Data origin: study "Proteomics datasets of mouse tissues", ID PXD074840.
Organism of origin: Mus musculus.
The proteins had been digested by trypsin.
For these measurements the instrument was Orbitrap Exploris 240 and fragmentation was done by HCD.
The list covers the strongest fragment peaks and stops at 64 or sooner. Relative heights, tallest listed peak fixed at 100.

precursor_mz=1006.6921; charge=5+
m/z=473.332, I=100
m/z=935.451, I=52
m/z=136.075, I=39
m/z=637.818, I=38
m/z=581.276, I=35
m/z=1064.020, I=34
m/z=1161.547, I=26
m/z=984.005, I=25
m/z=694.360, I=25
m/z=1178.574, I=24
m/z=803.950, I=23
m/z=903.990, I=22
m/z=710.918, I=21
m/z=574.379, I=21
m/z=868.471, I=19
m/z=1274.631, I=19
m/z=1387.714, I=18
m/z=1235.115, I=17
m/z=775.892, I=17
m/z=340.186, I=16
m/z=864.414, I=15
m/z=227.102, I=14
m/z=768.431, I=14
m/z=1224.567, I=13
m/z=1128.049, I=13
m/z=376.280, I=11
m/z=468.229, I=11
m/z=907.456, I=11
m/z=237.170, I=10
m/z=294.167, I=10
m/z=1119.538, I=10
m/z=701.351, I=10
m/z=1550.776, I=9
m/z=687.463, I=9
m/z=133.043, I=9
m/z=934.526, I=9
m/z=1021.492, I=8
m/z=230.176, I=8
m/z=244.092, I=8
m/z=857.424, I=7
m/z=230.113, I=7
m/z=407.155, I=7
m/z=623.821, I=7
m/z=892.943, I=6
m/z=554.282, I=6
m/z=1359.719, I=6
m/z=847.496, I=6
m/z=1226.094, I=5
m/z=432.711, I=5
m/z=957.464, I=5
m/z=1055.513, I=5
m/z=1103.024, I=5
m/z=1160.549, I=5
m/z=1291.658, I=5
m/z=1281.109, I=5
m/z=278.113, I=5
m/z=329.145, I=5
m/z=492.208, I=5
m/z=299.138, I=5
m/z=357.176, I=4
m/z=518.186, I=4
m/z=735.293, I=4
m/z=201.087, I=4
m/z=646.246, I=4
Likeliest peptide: RHPYFYAPELLYYAEQYNEILTQC[+57.0215]C[+57.0215]AEADK[+229.1629]ESC[+57.0215]LTPK[+229.1629] (0.99)
Mods: carbamidomethylation on C24, carbamidomethylation on C25, a TMT 6/10/11-plex tag on K30, carbamidomethylation on C33 and a TMT 6/10/11-plex tag on K37; Theoretical neutral mass: 5028.4178 Da; Precursor error: +1.3 ppm; Matched intensity: 96%; Bonds covered: 31 of 36; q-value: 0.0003; Protein match: Albumin (Alb, P07724); Species: Mus musculus
Fragment annotation:
y1	376.280
y2	473.332
y2^2+	237.170
y3	574.379
y4	687.463
y5	847.496
y6	934.526
y8^2+	710.918
y9^2+	768.431
y10^2+	803.950
y11^2+	868.471
y12^2+	903.990
y13^2+	984.005
y14^2+	1064.020
y15^2+	1128.049
y16^2+	1178.574
y17^2+	1235.115
y18^2+	1291.658
y25^3+	1160.549
b2	294.167
b4	554.282
b5	701.351
b6	864.414
b6^2+	432.711
b7	935.451
b7^2+	468.229
b9	1161.547
b9^2+	581.276
b10	1274.631
b10^2+	637.818
b11	1387.714
b11^2+	694.360
b12	1550.776
b12^2+	775.892
b13^2+	857.424
b14^2+	892.943
b15^2+	957.464
b16^2+	1021.492
b17^2+	1103.024
b19^2+	1224.567
b20^2+	1281.109
y14-17^2+	1055.513
y15-17^2+	1119.538
a7	907.456
a11	1359.719
internal AE	201.087
internal PE	227.102
internal TQ	230.113
internal NE	244.092
internal YN	278.113
internal AEQ	329.145
internal PEL	340.186
internal NEI	357.176
internal YNE	407.155
internal YAEQ	492.208
imm. C(cam)	133.043
imm. Y	136.075